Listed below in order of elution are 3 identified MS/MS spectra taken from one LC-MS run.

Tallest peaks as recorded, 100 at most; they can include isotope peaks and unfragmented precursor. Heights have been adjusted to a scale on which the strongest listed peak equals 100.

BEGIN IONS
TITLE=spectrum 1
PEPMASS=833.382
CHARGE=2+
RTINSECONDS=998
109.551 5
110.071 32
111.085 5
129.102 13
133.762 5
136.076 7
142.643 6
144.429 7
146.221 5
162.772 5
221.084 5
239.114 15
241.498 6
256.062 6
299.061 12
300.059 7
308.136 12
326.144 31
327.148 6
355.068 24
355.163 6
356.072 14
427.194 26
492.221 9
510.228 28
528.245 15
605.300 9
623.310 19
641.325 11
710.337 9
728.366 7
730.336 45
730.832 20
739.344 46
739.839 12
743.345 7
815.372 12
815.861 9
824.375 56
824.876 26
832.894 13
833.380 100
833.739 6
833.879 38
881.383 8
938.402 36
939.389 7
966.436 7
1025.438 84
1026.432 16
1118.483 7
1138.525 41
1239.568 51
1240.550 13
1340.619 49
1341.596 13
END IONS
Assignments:
m/z 824.38: y10
m/z 881.38: y11
m/z 938.40: y12
m/z 1025.44: y13
m/z 1138.53: y14
m/z 1239.57: y15
m/z 1340.62: y16
m/z 739.34: y17^2+
m/z 326.14: b3
m/z 427.19: b4
m/z 528.25: b5
m/z 641.33: b6
m/z 728.37: b7
m/z 730.34: y17-H2O^2+
m/z 308.14: b3-H2O
m/z 510.23: b5-H2O
m/z 623.31: b6-H2O
m/z 710.34: b7-H2O
m/z 833.38: p^2+
m/z 239.11: internal-HT
m/z 110.07: immonium H
m/z 136.08: immonium Y
m/z 327.15: b3 13C
m/z 730.83: y17-H2O^2+ 13C
m/z 739.84: y17^2+ 13C
m/z 833.88: p^2+ 13C
m/z 1026.43: y13 13C
First choice: TSHTTISGGGSRGGGGGGY
Certainty: 0.90
Intensity explained: 75% | Cleavages seen: 8 of 18 | Protein's organism: Homo sapiens

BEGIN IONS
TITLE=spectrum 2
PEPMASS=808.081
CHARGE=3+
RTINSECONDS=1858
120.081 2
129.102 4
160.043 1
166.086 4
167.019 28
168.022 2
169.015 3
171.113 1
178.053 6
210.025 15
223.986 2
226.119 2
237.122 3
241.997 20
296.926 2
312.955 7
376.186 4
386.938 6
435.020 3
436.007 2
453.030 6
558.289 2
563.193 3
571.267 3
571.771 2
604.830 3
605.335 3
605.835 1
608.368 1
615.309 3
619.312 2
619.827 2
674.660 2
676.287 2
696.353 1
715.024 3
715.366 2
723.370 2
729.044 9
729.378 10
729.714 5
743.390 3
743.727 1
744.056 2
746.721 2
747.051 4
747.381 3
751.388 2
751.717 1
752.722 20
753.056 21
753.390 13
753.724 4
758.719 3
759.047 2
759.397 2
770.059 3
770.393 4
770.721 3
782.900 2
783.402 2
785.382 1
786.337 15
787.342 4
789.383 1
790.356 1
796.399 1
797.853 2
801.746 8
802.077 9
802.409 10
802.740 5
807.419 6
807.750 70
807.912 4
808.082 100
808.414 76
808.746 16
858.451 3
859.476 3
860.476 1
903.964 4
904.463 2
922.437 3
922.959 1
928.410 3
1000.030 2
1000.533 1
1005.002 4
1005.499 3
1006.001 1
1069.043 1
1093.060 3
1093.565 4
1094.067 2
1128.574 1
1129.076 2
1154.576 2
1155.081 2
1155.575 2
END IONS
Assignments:
m/z 166.09: y1
m/z 237.12: y2
m/z 782.90: y13^2+
m/z 903.96: y15^2+
m/z 1005.00: y17^2+
m/z 1069.04: y18^2+
m/z 1154.58: y20^2+
m/z 171.11: b2
m/z 615.31: b6
m/z 1000.03: b17^2+
m/z 1093.06: b19^2+
m/z 1128.57: b20^2+
m/z 619.83: b11-H2O^2+
m/z 801.75: p-H2O^3+
m/z 807.75: p^3+
m/z 120.08: immonium F
m/z 783.40: y13^2+ 13C
m/z 802.08: p-H2O^3+ 13C
m/z 802.41: p-H2O^3+ 13C2
m/z 802.74: p-H2O^3+ 13C3
m/z 808.08: p^3+ 13C
m/z 808.41: p^3+ 13C2
m/z 808.75: p^3+ 13C3
m/z 904.46: y15^2+ 13C
m/z 1000.53: b17^2+ 13C
m/z 1005.50: y17^2+ 13C
m/z 1006.00: y17^2+ 13C2
m/z 1093.57: b19^2+ 13C
m/z 1094.07: b19^2+ 13C2
m/z 1129.08: b20^2+ 13C
m/z 1155.08: y20^2+ 13C
m/z 1155.58: y20^2+ 13C2
First choice: IGNKSDLESRREVKKEEGEAF isolated at M+1
Certainty: 0.99
Intensity explained: 53% | Cleavages seen: 9 of 20 | Protein's organism: Homo sapiens

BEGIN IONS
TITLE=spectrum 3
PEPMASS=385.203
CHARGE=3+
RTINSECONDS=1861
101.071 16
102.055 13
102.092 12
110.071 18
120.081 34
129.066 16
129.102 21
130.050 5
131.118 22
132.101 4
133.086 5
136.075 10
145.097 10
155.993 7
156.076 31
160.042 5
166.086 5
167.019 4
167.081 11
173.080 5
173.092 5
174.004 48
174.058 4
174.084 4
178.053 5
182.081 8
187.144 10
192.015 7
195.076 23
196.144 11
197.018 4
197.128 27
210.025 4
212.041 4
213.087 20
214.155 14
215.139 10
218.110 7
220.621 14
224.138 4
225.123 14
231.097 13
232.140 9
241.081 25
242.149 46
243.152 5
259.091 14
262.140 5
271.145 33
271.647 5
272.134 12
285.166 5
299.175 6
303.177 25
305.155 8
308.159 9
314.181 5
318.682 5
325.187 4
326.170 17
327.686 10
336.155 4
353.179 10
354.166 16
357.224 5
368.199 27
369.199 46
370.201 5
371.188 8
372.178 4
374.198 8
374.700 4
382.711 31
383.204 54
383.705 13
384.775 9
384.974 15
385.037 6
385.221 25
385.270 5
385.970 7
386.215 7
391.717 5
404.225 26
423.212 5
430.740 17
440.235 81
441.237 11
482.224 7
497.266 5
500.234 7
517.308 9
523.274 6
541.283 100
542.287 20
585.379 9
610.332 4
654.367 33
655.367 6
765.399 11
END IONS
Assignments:
m/z 156.08: y1
m/z 369.20: y3
m/z 440.24: y4
m/z 220.62: y4^2+
m/z 541.28: y5
m/z 271.15: y5^2+
m/z 654.37: y6
m/z 327.69: y6^2+
m/z 391.72: y7^2+
m/z 299.18: y8^3+
m/z 259.09: b2
m/z 372.18: b3
m/z 500.23: b4
m/z 423.21: y4-NH3
m/z 523.27: y5-H2O
m/z 262.14: y5-H2O^2+
m/z 318.68: y6-H2O^2+
m/z 765.40: y7-NH3
m/z 382.71: y7-H2O^2+
m/z 383.20: y7-NH3^2+
m/z 241.08: b2-H2O
m/z 354.17: b3-H2O
m/z 482.22: b4-H2O
m/z 102.06: a1
m/z 231.10: a2
m/z 129.07: internal-AG
m/z 145.10: internal-TA-CO
m/z 173.09: internal-TA
m/z 187.14: internal-IT-CO
m/z 197.13: internal-IT-H2O
m/z 214.16: internal-LQ-CO
m/z 215.14: internal-IT
m/z 242.15: internal-LQ
m/z 285.17: internal-AGR
m/z 386.22: internal-TAGR
m/z 101.07: immonium Q
m/z 110.07: immonium H
m/z 243.15: internal-LQ 13C
m/z 271.65: y5^2+ 13C
m/z 370.20: y3 13C
m/z 383.71: y7-NH3^2+ 13C
m/z 441.24: y4 13C
m/z 542.29: y5 13C
m/z 655.37: y6 13C
First choice: EELQITAGRH
Certainty: 0.99
Intensity explained: 58% | Cleavages seen: 7 of 9

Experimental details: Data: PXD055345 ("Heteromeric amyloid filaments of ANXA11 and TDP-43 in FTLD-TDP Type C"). Sample source (organism): Homo sapiens. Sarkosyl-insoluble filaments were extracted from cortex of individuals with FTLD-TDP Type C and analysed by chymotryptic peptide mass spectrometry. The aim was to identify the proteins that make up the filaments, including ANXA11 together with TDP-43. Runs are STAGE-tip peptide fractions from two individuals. Sample conditions: material: prefrontal cortex, sarkosyl-insoluble filament extract; clinical group: FTLD-TDP type C; extract: sarkosyl-insoluble, chymotrypsin digest; fraction: 1. Cleaved with chymotrypsin. Tandem mass spectra were obtained on Q Exactive Plus by means of HCD fragmentation.